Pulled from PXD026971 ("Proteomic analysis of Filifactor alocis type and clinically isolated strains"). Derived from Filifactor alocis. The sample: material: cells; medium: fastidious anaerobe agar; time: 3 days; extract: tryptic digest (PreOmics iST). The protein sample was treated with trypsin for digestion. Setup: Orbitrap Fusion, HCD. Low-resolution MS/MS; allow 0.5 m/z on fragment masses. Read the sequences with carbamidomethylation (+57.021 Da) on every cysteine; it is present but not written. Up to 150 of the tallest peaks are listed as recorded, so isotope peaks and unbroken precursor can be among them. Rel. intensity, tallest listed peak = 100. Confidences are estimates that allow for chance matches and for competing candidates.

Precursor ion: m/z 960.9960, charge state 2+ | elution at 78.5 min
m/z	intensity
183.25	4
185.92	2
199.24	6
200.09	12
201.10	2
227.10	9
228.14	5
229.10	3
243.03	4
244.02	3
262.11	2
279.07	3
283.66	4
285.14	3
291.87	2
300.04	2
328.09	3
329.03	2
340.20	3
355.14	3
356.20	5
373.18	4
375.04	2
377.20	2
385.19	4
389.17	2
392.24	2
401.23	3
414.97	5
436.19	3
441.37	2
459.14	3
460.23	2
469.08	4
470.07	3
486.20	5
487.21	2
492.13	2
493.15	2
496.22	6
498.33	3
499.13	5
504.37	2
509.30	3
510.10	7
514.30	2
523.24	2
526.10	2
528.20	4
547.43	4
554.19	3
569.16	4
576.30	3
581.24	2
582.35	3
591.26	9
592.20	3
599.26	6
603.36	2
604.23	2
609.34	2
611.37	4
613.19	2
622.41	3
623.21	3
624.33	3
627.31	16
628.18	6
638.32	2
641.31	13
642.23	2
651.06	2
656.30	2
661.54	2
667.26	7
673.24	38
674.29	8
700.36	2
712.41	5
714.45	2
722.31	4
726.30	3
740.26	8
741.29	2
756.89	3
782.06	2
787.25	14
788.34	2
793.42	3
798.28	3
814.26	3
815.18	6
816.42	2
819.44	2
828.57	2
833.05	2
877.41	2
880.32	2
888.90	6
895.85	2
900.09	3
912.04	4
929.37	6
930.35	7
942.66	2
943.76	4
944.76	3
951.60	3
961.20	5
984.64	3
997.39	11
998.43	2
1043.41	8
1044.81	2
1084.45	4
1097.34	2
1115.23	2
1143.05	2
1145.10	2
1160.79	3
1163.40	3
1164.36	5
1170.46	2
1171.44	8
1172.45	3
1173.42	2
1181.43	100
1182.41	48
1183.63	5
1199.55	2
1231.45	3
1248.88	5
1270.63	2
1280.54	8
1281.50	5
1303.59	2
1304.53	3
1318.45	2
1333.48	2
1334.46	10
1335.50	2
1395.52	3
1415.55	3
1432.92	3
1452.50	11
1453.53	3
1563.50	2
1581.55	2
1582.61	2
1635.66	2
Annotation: 576.30 [y5]; 673.24 [y6 +P]; 787.25 [y7 +N]; 997.39 [y9 +PI]; 1084.45 [y10 +S]; 1181.43 [y11 +P]; 591.26 [y11++]; 1280.54 [y12 +V]; 1395.52 [y13 +D]; 1452.50 [y14 +G]; 1581.55 [y15 +E]; 227.10 [b2 +IL]; 340.20 [b3 +L]; 641.31 [b6 +EGD]; 740.26 [b7 +V]; 722.31 [b7-H2O]; 498.33 [a5]; 613.19 [a6]; 712.41 [a7]; 642.23 [b6 M+1]; 674.29 [y6 M+1]; 741.29 [b7 M+1]; 788.34 [y7 M+1]; 998.43 [y9 M+1]; 1182.41 [y11 M+1]; 1281.50 [y12 M+1]; 1453.53 [y14 M+1]; 1582.61 [y15 M+1]
Leading candidate: ILLEGDVPSPINPPSGCR (0.99)
PTMs: only the fixed ones | Molecular formula: C83H137N23O27S | Mass error: -0.0 ppm | Explained intensity: 44% | Bond coverage: 11 of 17 | Protein: ABC transporter, ATP-binding protein (HMPREF0389_00805, D6GQ30)